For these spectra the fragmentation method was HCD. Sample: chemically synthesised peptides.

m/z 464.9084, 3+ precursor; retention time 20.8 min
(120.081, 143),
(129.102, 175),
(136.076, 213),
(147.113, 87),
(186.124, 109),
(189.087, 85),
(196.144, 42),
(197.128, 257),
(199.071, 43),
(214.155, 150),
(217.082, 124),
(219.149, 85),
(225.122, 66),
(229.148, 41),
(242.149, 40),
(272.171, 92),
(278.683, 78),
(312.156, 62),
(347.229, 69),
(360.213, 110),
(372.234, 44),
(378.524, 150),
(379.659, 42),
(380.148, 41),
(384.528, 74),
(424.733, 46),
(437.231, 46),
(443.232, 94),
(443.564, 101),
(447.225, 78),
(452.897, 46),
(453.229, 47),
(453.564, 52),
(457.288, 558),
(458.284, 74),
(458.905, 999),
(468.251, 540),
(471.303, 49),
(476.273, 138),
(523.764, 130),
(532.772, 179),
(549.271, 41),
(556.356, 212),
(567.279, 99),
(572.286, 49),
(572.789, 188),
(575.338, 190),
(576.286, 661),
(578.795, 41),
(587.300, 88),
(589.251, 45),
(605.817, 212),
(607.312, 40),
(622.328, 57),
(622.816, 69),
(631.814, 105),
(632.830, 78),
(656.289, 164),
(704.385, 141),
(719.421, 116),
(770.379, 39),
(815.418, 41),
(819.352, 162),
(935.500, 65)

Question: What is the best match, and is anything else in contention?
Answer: QLSESEYVGKPR
Certainty: confident, 99%

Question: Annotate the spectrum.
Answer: 136.076 is imm Y | 186.124 is int GK | 189.087 is int SE-CO | 199.071 is int SE-H2O | 214.155 is a2 | 217.082 is int SE | 225.122 is b2-NH3 | 229.148 is y4++ | 242.149 is b2 | 272.171 is y2 | 278.683 is y5++ | 312.156 is b3-NH3 | 360.213 is y6++ | 380.148 is int SEY | 384.528 is y10+++ | 424.733 is y7++ | 457.288 is y4 | 458.905 is prec-H2O+++ | 468.251 is y8++ | 523.764 is y9-H2O++ | 532.772 is y9++ | 556.356 is y5 | 567.279 is y10-H2O++ | 576.286 is y10++ | 632.830 is y11++ | 656.289 is b6-H2O | 719.421 is y6 | 819.352 is b7-H2O | 935.500 is y8